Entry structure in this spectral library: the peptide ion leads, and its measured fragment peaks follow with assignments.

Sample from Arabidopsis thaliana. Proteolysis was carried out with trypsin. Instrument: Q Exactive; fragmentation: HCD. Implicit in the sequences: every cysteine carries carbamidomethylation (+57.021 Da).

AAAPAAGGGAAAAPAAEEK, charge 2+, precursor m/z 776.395
115.09; 8 (a2)
129.10; 4 (y1-18)
141.10; 21 (internal AP-28)
147.11; 6 (y1)
169.10; 44 (internal AP)
173.42; 6
186.12; 8 (a3)
240.13; 63 (internal AAP)
258.15; 7 (y2-18)
276.16; 10 (y2)
283.18; 9 (a4)
286.15; 4
297.16; 12 (internal PAAG)
311.17; 28 (b4)
314.15; 8
340.16; 8
354.17; 5
354.22; 11
357.19; 3
368.19; 7
369.18; 10 (internal PAAE)
382.21; 17 (b5)
383.21; 4
385.18; 10
387.19; 8 (y3-18)
405.20; 8 (y3)
411.19; 10
425.21; 4
428.23; 4
438.21; 4
439.23; 6
453.24; 3 (b6)
454.24; 8
456.22; 11
470.23; 4
476.24; 11 (y4)
482.24; 22
496.25; 4
498.22; 10 (internal PAAEE)
509.25; 4
525.28; 6
527.26; 11
535.26; 4
553.27; 22
596.31; 6 (a9)
598.30; 6
606.30; 5 (b9-18)
624.31; 21 (b9)
626.32; 7 (y6-18)
644.33; 100 (y6)
677.34; 4 (b10-18)
695.35; 17 (b10)
705.36; 52 (y17^2)
715.36; 32 (y7)
766.39; 16 (b11)
786.40; 30 (y8)
837.42; 4 (b12)
857.44; 33 (y9)
928.48; 31 (y10)
999.51; 12
1056.54; 12
1113.56; 11
1170.57; 22 (y14)
1241.62; 11 (y15)
P(correct): 85%
Competing matches: AAPAAAGGGAAAAPAAEEK [15%]

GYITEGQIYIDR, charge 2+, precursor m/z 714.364
101.07; 28 (immonium Q)
102.06; 28 (immonium E)
110.07; 8
129.07; 22
129.10; 10
132.10; 19
136.08; 28 (immonium Y)
147.08; 5
166.06; 5
173.13; 9
173.43; 30
175.12; 35 (y1)
187.14; 10
193.10; 59 (a2)
196.14; 8
197.13; 36
201.12; 10
214.15; 15
215.14; 15
220.11; 8
221.09; 26 (b2)
229.12; 12
231.10; 12
237.14; 36
240.10; 46
242.15; 84
243.13; 60
244.11; 10
249.16; 7
258.11; 13
260.16; 16
290.15; 9 (y2)
294.16; 23
332.11; 8
334.18; 8 (b3)
354.17; 20
372.18; 17
403.23; 12 (y3)
435.23; 9 (b4)
452.24; 13
461.69; 5
470.69; 10
480.24; 15
510.21; 8
566.29; 31 (y4)
609.28; 34
679.37; 22 (y5)
692.32; 10
704.26; 10
710.33; 11
750.37; 9
825.35; 17
841.31; 10
864.46; 70 (y7)
922.38; 12
940.38; 100
993.50; 38 (y8)
994.49; 9
1011.45; 13
1021.43; 5
1039.45; 40
1094.55; 58 (y9)
1168.50; 15
1207.63; 8 (y10)
P(correct): 99%

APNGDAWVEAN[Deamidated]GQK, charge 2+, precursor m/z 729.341
129.10; 33 (y1-18)
130.09; 14 (y1-17)
141.10; 60 (a2)
147.11; 29 (y1)
159.09; 19 (immonium W)
169.10; 33 (b2)
172.07; 15 (internal NG)
173.43; 14
186.09; 9 (internal GQ)
201.12; 9
212.10; 39 (internal PN)
217.14; 12
240.13; 9
245.13; 20
251.11; 22
257.16; 10 (y2-18)
258.15; 9 (y2-17)
267.11; 18
269.12; 20 (internal PNG)
287.10; 11 (internal NGD)
301.11; 11 (internal N[Deamidated]GQ)
324.13; 18
332.19; 86 (y3)
340.16; 11 (b4)
358.14; 10 (internal NGDA)
367.12; 25
382.17; 9
383.17; 12
384.15; 49 (internal PNGD)
399.20; 11
400.20; 14
429.21; 9 (y4-18)
430.19; 11 (y4-17)
437.22; 9
438.16; 23 (b5-17)
447.22; 100 (y4)
455.19; 43 (b5)
468.27; 16
470.26; 10
485.29; 9
498.23; 11
500.25; 13
509.20; 9 (b6-17)
513.29; 14
518.26; 71 (y5)
526.22; 13
527.28; 9
547.26; 14
565.27; 11
596.25; 9
613.27; 11
624.24; 10
629.29; 28 (y6-18)
630.27; 9 (y6-17)
641.27; 14 (internal PNGDAW)
647.30; 75 (y6)
684.31; 14
693.82; 27 (y13^2)
695.30; 13
712.34; 28
746.37; 76 (y7)
932.45; 44 (y8)
1003.49; 27 (y9)
1175.53; 14 (y11)
P(correct): 99%